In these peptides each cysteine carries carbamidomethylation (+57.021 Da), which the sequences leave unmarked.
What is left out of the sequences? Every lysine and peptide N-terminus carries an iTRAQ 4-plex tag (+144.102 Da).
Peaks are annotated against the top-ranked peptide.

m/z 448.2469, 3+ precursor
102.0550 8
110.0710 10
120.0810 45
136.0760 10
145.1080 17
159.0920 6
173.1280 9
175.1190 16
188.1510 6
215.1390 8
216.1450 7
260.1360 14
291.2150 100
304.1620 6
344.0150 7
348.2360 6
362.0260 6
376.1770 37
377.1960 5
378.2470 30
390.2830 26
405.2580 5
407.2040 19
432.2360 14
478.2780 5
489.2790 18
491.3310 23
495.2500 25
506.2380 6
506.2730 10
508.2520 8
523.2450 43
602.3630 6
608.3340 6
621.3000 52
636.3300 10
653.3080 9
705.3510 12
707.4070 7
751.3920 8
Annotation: y1 +K at 291.2150 | y2 +V at 390.2830 | y3 +T at 491.3310 | y5 +SE at 707.4070 | b1 +A at 216.1450 | b2 +C at 376.1770 | b3 +F at 523.2450 | b4 +L at 636.3300 | y4-H2O at 602.3630 | b5-H2O at 705.3510 | a1 at 188.1510 | a3 at 495.2500 | a4 at 608.3340 | immonium E at 102.0550 | immonium F at 120.0810 | whole tag at 145.1080
ID: ACFLSETVK (prob. 99%)
Formula: C54[13C]6H99N13[15N]2O17S | Calculated monoisotopic mass: 1341.7206 Da | Mass error: -1.3 ppm | Share of listed intensity explained: 57% | Bond coverage: 7 of 8 | Protein's organism: Mus musculus | Precursor neutral mass: 1341.719 Da | Residues whose order the peaks leave open: S5-E6

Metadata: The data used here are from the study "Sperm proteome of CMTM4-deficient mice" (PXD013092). Taxon: Mus musculus. Experimental condition: material: sperm; itraq mix: Cmtm4 knockout and wild type. Digested with trypsin. The mass spectrometer used for acquisition was Q Exactive.